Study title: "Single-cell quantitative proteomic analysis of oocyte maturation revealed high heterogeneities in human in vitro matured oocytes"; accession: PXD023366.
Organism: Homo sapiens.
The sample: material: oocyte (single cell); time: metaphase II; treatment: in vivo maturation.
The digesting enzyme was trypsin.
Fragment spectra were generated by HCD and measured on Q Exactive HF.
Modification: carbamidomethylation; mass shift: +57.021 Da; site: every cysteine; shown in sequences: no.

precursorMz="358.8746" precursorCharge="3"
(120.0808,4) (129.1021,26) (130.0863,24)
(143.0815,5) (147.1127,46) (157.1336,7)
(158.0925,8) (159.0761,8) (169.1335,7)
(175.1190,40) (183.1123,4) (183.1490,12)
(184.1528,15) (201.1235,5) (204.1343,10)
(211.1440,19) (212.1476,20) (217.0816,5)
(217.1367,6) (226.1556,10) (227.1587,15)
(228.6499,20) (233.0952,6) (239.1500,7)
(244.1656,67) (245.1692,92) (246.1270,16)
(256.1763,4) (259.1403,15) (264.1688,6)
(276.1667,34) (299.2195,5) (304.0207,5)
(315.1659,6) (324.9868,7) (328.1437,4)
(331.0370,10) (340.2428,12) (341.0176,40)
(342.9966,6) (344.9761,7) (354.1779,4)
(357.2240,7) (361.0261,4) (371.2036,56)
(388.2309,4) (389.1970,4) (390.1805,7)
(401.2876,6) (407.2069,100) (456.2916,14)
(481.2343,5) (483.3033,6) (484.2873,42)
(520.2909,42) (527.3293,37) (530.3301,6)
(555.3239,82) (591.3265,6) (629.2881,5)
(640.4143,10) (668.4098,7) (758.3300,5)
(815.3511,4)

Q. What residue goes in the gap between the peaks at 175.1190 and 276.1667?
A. Between the peaks lies a gap of 101.0477, matching threonine (T), for which the residue mass is 101.0477.

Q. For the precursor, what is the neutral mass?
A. 1073.602 Da, calculated as (m/z − 1.00728) × 3.

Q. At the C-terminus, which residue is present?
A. R = arginine.

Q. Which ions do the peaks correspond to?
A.
  175.1190 y1 +R
  276.1667 y2 +T
  407.2069 y3 +M
  520.2909 y4 +I
  591.3265 y5 +A
  256.1763 b2 +VR
  371.2036 b3 +D
  484.2873 b4 +I
  555.3239 b5 +A
  668.4098 b6 +I
  158.0925 y1-NH3
  259.1403 y2-NH3
  389.1970 y3-H2O
  390.1805 y3-NH3
  239.1500 b2-NH3
  120.0808 b2-NH3²⁺
  354.1779 b3-NH3
  456.2916 a4
  527.3293 a5
  640.4143 a6
  233.0952 int. MT

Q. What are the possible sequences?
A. VRDIAIMTR
Confidence in the match: 99%
Also possible: none

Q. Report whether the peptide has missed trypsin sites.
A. 1, on the C-terminal side of R2.